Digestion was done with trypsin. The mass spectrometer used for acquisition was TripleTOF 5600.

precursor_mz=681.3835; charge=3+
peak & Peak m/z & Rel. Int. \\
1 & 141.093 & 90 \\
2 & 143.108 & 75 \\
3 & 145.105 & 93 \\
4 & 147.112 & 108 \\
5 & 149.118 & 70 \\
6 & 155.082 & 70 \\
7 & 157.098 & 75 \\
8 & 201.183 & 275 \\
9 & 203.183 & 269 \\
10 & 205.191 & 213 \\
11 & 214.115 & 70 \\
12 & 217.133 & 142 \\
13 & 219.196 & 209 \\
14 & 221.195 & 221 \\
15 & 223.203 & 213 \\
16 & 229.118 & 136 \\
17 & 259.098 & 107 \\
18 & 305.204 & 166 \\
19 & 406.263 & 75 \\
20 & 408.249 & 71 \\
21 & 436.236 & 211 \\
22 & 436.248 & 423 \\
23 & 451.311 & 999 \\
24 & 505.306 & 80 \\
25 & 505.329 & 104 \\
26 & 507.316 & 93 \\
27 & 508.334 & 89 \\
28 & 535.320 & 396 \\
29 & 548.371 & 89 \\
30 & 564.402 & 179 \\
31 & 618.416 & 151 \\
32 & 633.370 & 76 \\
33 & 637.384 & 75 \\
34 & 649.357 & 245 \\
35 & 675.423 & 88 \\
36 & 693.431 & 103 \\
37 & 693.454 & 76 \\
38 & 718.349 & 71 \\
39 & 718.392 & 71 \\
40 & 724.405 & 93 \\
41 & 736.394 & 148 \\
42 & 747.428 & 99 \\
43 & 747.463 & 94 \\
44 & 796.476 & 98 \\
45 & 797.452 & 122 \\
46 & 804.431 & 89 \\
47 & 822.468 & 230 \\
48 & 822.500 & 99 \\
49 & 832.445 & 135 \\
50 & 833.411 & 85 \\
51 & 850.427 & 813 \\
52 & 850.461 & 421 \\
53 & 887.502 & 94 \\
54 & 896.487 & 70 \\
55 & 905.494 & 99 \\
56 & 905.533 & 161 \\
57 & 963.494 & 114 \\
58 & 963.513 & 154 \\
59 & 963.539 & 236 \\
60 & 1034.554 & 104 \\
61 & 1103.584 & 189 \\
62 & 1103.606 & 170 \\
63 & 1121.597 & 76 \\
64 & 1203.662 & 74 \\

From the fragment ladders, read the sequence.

The precursor sits at m/z 681.3835 with charge 3+, so the neutral mass is 2041.129 Da.

y series, C-terminal end first, starting from the mass of water plus a proton (19.018):
y1 451.311: +432.293 = K(+304.21)
y2 564.402: +113.091 = L/I
y3 693.454: +129.052 = E
y4 822.500: +129.046 = E
Subtract the last y ion from the whole peptide (MH+): 1219.64 = an unresolved gap

Start at 1.007 (a proton) and follow the b series from the N-terminus:
b1 436.248: +435.241 = M with the terminal +304.21
b2 535.320: +99.072 = V
b3 649.357: +114.037 = N
b4 736.394: +87.037 = S
b5 850.427: +114.033 = N
b6 963.513: +113.086 = L/I
b7 1034.554: +71.041 = A
b8 1121.597: +87.043 = S

Across the two ladders, b 1121.597 to the complement of y 822.500: 99.05 = V

It matches (itraq8)-MVNSNLASVEELK(itraq8), which is 2041.134 Da by calculation. The mass differences alone cannot distinguish L from I.

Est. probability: 0.99
Marked peaks: 451.311 (y1), 564.402 (y2), 693.454 (y3), 822.500 (y4), 436.248 (b1), 535.320 (b2), 649.357 (b3), 736.394 (b4), 850.427 (b5), 963.513 (b6), 1034.554 (b7), 1121.597 (b8), 675.423 (y3-H2O), 718.392 (b4-H2O), 832.445 (b5-H2O), 833.411 (b5-NH3), 1103.584 (b8-H2O), 229.118 (int. VE)